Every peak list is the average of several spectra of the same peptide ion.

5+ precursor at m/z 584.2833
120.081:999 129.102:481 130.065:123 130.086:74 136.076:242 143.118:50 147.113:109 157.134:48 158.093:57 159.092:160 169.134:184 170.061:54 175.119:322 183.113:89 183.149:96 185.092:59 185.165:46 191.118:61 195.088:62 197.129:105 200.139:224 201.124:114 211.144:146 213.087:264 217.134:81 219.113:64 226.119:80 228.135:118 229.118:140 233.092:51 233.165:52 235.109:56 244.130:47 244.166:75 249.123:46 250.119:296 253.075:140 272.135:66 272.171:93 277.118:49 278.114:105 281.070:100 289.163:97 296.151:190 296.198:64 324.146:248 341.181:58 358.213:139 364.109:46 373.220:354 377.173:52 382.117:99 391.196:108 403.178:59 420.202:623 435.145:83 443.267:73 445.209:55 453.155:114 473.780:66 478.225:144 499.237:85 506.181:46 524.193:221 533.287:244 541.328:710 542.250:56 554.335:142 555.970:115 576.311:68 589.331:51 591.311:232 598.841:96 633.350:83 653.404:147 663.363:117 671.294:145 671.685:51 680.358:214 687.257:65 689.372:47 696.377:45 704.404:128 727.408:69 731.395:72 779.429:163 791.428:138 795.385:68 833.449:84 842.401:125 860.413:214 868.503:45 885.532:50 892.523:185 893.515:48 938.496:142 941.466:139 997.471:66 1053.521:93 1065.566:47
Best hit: C[Pyro-carbamidomethyl]HTAAYPKPVDVNTHHTLPDFIMNR
P(correct): 90%
Other possibilities: none close
Calculated mass: 2916.3800 Da
Matched intensity: 30%
Bond coverage: 11 of 24
Protein match: Aconitate hydratase B (acnB, P36683)
Position in protein: 443-467
Protein's organism: Escherichia coli
Fragment ions: 120.081 is F immonium; 420.202 is y3; 175.119 is y1; 533.287 is y4; 136.076 is Y immonium; 524.193 is b5; 680.358 is y5; 253.075 is a2; 453.155 is b4; 281.070 is b2; 382.117 is b3; 289.163 is y2; 435.145 is b4-H2O; 226.119 is internal-TAA-H2O; 795.385 is y6; 272.135 is y2-NH3; 687.257 is b6; 403.178 is y3-NH3; 158.093 is y1-NH3; 244.130 is internal-TAA; 364.109 is b3-H2O; 506.181 is b5-H2O

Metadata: Species: Escherichia coli. Dissociation method: HCD.